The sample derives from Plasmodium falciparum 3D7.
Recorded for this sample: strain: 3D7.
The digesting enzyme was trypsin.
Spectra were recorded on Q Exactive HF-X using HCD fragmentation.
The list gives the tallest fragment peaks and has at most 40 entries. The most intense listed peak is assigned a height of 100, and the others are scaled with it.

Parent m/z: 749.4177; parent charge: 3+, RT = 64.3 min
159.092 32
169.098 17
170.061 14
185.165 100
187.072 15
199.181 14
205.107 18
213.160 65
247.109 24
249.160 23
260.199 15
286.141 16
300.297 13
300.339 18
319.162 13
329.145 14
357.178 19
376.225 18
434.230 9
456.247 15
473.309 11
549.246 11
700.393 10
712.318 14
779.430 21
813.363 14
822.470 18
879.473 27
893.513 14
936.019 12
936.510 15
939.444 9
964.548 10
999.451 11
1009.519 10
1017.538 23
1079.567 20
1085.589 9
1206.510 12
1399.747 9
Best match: IVYLTEQNNNLKETINVLK (confidence 90%)
Theoretical neutral mass: 2245.2318 Da
Error: -0.2 ppm
Bond coverage: 6 of 18
From protein: Uncharacterized protein (PF3D7_0914100, C0H536)
Position in protein: 918-936
Species: Plasmodium falciparum
Observed mass: 2245.231 Da
Order not fixed by the main ion series: I1-V2, T5-Q7, N8-I15, N16-V17, L18-K19
Assigned peaks:
- a2, 185.165
- b2, 213.160
- y15++, 879.473
- y17++, 1017.538
- b3, 376.225
- y2, 260.199
- y16++, 936.019
- y4, 473.309
- y12++, 700.393